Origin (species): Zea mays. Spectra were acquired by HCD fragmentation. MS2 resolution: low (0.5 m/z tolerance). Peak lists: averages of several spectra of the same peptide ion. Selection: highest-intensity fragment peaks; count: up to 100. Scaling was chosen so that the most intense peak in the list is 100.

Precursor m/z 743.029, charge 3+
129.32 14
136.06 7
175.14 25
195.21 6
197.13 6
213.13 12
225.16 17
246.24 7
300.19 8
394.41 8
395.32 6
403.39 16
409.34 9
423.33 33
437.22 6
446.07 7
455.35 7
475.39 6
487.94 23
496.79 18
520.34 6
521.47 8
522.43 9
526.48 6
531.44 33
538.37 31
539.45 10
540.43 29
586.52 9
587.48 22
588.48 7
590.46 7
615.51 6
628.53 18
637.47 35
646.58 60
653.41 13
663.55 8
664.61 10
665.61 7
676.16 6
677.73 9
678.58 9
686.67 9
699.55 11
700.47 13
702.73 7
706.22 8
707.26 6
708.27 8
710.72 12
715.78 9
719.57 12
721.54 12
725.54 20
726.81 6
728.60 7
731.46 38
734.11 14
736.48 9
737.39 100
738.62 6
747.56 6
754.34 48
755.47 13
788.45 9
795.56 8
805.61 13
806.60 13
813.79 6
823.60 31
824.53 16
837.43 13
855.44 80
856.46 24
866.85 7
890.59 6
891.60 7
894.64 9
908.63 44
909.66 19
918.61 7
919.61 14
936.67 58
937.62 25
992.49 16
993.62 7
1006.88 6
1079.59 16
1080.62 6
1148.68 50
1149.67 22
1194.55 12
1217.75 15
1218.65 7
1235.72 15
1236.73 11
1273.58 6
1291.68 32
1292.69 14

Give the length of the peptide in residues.
It has 20 residues.

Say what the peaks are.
{"y1": 175.14, "y3": 423.33, "y4": 538.37, "y5": 653.41, "y6": 754.34, "y7": 855.44, "y8": 992.49, "y8++": 496.79, "y9": 1079.59, "y9++": 540.43, "y10": 1194.55, "y11": 1291.68, "y11++": 646.58, "y19+++": 700.47, "b7": 736.48, "b8": 823.60, "b9": 936.67, "b11": 1148.68, "b12": 1235.72, "y4-H2O": 520.34, "y7-H2O": 837.43, "y11-H2O": 1273.58, "b8-H2O": 805.61, "b9-H2O": 918.61, "b9-NH3": 919.61, "b12-H2O": 1217.75, "b14-H2O++": 728.60, "a8": 795.56, "a9": 908.63, "a6 or y11-H2O++": 637.47, "y4 13C": 539.45, "y6 13C": 755.47, "b8 13C": 824.53, "y7 13C": 856.46, "b9 13C": 937.62, "y8 13C": 993.62, "y9 13C": 1080.62, "b11 13C": 1149.67, "b12 13C": 1236.73, "y11 13C": 1292.69}

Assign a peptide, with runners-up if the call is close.
QSPRPVASLPDSHTTDDTFR
Confidence: 99%
Alternatives: -

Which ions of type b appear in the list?
b7, b8, b9, b11 and b12.

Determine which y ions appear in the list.
y1, y3, y4, y5, y6, y7, y8, y9, y10, y11 and y19.

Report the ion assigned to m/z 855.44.
At m/z 855.44: y7, corresponding to the last 7 residues (TTDDTFR), charge 1+.